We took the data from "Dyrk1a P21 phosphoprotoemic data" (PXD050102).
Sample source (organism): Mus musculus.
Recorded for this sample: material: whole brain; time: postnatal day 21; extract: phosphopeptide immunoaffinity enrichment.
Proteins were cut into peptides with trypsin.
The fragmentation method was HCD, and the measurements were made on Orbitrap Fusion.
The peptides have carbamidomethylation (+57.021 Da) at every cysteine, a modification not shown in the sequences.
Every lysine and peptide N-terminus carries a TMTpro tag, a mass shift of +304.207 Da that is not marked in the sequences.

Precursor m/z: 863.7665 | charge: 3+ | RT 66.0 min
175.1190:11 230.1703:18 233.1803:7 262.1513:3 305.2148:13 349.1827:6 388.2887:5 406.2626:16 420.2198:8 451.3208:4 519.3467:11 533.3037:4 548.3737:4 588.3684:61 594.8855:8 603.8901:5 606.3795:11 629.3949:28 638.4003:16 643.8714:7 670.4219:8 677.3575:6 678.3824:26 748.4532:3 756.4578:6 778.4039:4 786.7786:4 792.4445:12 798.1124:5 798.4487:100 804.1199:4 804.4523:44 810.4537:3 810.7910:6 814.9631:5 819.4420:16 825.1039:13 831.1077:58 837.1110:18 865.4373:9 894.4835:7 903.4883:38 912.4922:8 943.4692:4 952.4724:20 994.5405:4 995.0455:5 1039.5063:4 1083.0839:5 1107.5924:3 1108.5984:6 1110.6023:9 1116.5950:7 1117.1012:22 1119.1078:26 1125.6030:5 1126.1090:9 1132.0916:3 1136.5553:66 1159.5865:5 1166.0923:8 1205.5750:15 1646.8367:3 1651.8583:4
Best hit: TLS(ph)PAKS(ph)PSSSTGSIASSR, 0.99
Modifications: phosphorylation on S3 and phosphorylation on S7 | Monoisotopic mass: 2588.2745 Da | Explained intensity: 48% | Bonds covered: 14 of 18 | Organism: Mus musculus
Labelled peaks: 175.1190: y1 | 262.1513: y2 | 349.1827: y3 | 420.2198: y4 | 533.3037: y5 | 677.3575: y7 | 778.4039: y8 | 865.4373: y9 | 952.4724: y10 | 1039.5063: y11 | 1136.5553: y12 | 406.2626: b1 | 519.3467: b2 | 643.8714: b6++ | 1205.5750: y13-H3PO4 | 819.4420: y14-H3PO4++ | 903.4883: y16-H3PO4++ | 943.4692: y16-H2O++ | 588.3684: b3-H3PO4 | 756.4578: b5-H3PO4 | 594.8855: b6-H3PO4++ | 678.3824: b7-H3PO4++ | 831.1077: parent-H3PO4+++ | 305.2148: whole tag